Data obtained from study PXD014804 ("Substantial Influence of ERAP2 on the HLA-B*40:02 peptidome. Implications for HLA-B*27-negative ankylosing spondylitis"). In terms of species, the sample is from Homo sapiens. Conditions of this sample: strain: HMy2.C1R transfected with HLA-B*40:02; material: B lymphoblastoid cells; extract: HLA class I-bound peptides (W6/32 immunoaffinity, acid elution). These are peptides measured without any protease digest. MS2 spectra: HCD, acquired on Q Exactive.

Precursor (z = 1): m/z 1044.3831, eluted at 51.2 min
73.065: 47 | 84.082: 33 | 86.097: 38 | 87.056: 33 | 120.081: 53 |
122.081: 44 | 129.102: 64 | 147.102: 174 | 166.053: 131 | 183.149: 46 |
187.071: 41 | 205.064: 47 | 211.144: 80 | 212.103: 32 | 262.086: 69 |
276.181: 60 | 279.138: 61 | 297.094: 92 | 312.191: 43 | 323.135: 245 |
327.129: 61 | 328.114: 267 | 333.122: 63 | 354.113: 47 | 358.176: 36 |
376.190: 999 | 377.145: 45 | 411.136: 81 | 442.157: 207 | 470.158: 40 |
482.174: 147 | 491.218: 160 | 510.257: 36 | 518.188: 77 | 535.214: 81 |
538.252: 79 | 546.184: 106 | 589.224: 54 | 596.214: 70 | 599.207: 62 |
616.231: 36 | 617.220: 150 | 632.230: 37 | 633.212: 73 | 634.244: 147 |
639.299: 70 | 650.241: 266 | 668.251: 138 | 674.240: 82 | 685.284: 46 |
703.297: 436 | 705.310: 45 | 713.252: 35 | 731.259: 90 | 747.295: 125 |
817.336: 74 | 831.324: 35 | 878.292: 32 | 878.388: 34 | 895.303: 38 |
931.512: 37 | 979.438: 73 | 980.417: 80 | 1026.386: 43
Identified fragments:
617.220	b6-17
634.244	b6
482.174	y5
166.053	y1
546.184	b5-17
297.094	y2
731.259	b8-17
674.240	b7-17
411.136	y4
596.214	y6
120.081	imm. F
354.113	y3
187.071	b2
616.231	b6-18
87.056	imm. N
Likeliest peptide: GEFDNAGGMM[+15.9949]
Match probability: 0.85
Competing matches: GEFDNAGGM[+15.9949]M [0.05]
Elemental formula: C41H61N11O17S2
Calculated monoisotopic mass: 1043.3688 Da
Precursor error: +6.7 ppm
Species: Homo sapiens
Precursor neutral mass: 1043.376 Da
Order not fixed by the main ion series: G1-E2, F3-D4